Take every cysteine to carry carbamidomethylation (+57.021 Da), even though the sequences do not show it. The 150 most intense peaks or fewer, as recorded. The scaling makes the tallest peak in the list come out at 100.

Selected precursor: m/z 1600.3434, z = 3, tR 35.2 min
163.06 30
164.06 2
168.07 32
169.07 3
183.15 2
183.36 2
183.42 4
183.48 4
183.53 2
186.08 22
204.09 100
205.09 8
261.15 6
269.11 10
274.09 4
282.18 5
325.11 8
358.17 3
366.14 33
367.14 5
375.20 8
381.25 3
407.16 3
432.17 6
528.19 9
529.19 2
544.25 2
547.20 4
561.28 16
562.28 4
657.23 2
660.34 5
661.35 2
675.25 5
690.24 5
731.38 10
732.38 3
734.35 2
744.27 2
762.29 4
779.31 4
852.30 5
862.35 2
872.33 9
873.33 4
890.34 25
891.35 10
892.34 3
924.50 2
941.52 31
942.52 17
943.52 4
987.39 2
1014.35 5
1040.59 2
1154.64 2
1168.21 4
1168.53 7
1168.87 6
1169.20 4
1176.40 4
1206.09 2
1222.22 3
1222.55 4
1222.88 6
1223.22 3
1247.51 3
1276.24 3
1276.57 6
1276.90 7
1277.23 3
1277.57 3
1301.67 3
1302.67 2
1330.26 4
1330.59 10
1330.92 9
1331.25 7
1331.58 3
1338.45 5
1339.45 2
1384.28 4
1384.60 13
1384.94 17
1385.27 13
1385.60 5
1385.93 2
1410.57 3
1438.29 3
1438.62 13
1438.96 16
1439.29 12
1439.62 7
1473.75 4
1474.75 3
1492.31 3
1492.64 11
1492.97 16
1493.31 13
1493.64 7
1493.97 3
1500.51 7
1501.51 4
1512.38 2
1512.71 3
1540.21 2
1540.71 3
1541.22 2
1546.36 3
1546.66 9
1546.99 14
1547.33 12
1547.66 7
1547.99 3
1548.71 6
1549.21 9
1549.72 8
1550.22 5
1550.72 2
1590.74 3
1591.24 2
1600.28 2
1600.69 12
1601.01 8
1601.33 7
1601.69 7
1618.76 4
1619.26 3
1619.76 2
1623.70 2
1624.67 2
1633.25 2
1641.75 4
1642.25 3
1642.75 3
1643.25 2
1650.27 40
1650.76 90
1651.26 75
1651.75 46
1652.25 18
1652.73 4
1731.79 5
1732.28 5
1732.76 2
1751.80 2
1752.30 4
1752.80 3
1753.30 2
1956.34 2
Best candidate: MHYDQSQPPYYNVTAM(ox)NVPIAVWNGGK, glycosylated (about 1703 Da of glycan, composition uncertain) (probable)
Neutral mass: 4798.008 Da
Assigned peaks:
m/z 261.15: y3
m/z 375.20: y4
m/z 561.28: y5
m/z 660.34: y6
m/z 731.38: y7
m/z 941.52: y9
m/z 1040.59: y10
m/z 1154.64: y11
m/z 1301.67: y12
m/z 1473.75: y14
m/z 269.11: b2
m/z 432.17: b3
m/z 547.20: b4
m/z 675.25: b5
m/z 762.29: b6
m/z 890.34: b7
m/z 987.39: b8
m/z 1247.51: b10
m/z 1410.57: b11
m/z 358.17: y4-NH3
m/z 544.25: y5-NH3
m/z 924.50: y9-NH3
m/z 744.27: b6-H2O
m/z 872.33: b7-H2O
m/z 862.35: a7
m/z 168.07: ox HexNAc-2H2O
m/z 186.08: ox HexNAc-H2O
m/z 204.09: ox HexNAc
m/z 366.14: ox HexHexNAc
m/z 528.19: ox Hex2HexNAc
m/z 1222.22: Y3^3
m/z 1276.24: Y4^3
m/z 1330.26: Y5^3
m/z 1548.71: Y0^2
m/z 1650.27: Y1^2
m/z 1751.80: Y2^2
m/z 282.18: internal PIA
m/z 381.25: internal VPIA
m/z 734.35: internal PPYYNV
m/z 169.07: ox HexNAc-2H2O M+1
m/z 205.09: ox HexNAc M+1
m/z 367.14: ox HexHexNAc M+1
m/z 529.19: ox Hex2HexNAc M+1
m/z 562.28: y5 M+1
m/z 661.35: y6 M+1
m/z 732.38: y7 M+1
m/z 873.33: b7-H2O M+1
m/z 891.35: b7 M+1
m/z 892.34: b7 M+2
m/z 942.52: y9 M+1
m/z 943.52: y9 M+2
m/z 1222.55: Y3^3 M+1
m/z 1222.88: Y3^3 M+2
m/z 1223.22: Y3^3 M+3
m/z 1276.57: Y4^3 M+1
m/z 1276.90: Y4^3 M+2
m/z 1277.23: Y4^3 M+3
m/z 1302.67: y12 M+1
m/z 1330.59: Y5^3 M+1
m/z 1330.92: Y5^3 M+2
m/z 1331.25: Y5^3 M+3
m/z 1474.75: y14 M+1
m/z 1549.21: Y0^2 M+1
m/z 1549.72: Y0^2 M+2
m/z 1550.22: Y0^2 M+3
m/z 1650.76: Y1^2 M+1
m/z 1651.26: Y1^2 M+2
m/z 1651.75: Y1^2 M+3
m/z 1752.30: Y2^2 M+1
m/z 1752.80: Y2^2 M+2
m/z 1753.30: Y2^2 M+3

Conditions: Tissue samples come in paired C and N pieces from nine donors (G2–G10), possibly cancer and adjacent normal tissue. Plasma and RB samples were processed in triplicate with additional pretreatment variants (SMSC, RPR). The proteins underwent trypsin digestion. Note that fragmentation was by HCD.